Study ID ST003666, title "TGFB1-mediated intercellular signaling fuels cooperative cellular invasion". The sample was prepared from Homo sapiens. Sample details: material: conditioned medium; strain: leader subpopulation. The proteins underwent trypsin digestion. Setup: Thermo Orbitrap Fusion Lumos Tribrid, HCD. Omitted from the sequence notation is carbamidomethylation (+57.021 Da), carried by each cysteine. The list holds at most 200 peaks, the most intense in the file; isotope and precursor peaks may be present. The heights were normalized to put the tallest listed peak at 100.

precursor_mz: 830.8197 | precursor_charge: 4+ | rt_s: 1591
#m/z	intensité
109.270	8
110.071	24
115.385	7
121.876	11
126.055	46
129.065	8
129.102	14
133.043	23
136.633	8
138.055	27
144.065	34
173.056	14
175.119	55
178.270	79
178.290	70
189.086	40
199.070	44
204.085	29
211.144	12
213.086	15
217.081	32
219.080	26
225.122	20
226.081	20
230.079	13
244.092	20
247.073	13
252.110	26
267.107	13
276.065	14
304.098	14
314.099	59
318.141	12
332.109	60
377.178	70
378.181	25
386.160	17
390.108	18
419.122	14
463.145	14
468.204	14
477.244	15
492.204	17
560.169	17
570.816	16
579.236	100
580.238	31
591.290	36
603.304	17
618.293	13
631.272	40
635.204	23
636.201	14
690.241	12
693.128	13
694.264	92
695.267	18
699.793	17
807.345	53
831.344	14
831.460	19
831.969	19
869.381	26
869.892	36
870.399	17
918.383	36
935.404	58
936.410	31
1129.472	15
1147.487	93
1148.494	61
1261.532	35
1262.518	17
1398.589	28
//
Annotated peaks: 175.12 [y1]; 377.18 [y3]; 492.20 [y4]; 579.24 [y5]; 694.26 [y6]; 807.35 [y7]; 935.40 [y8]; 468.20 [y8²⁺]; 1147.49 [y10]; 1261.53 [y11]; 631.27 [y11²⁺]; 1398.59 [y12]; 699.79 [y12²⁺]; 869.38 [y15²⁺]; 217.08 [b2]; 332.11 [b3]; 463.15 [b4]; 635.20 [b6]; 918.38 [y8-NH3]; 1129.47 [y10-H2O]; 199.07 [b2-H2O]; 314.10 [b3-H2O]; 560.17 [b5-H2O]; 189.09 [a2]; 173.06 [internal DG]; 211.14 [internal PL]; 213.09 [internal PD]; 219.08 [internal DM-CO]; 230.08 [internal DN]; 244.09 [internal DQ]; 247.07 [internal DM]; 252.11 [internal HN]; 267.11 [internal EH]; 276.07 [internal CD]; 304.10 [internal MDG]; 390.11 [internal CDN]; 419.12 [internal DMDG]; 477.24 [internal PLEH]; 591.29 [internal PLEHN]; 110.07 [H immonium]; 133.04 [C(cam) immonium]; 378.18 [y3 iso1]; 580.24 [y5 iso1]; 636.20 [b6 iso1]; 695.27 [y6 iso1]; 936.41 [y8 iso1]; 1148.49 [y10 iso1]
Match: DTDMDGVGDQCDNCPLEHNPDQLDSDSDR 99%
Modified residues: only the fixed ones | Molecular formula: C127H194N40O59S3 | Precursor error: -2.3 ppm | Bond coverage: 15 of 28 | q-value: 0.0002 | Species: Homo sapiens | Order not fixed by the main ion series: D1-T2, D5-G6, V7-C14, P15-E17, P20-D21, S27-D28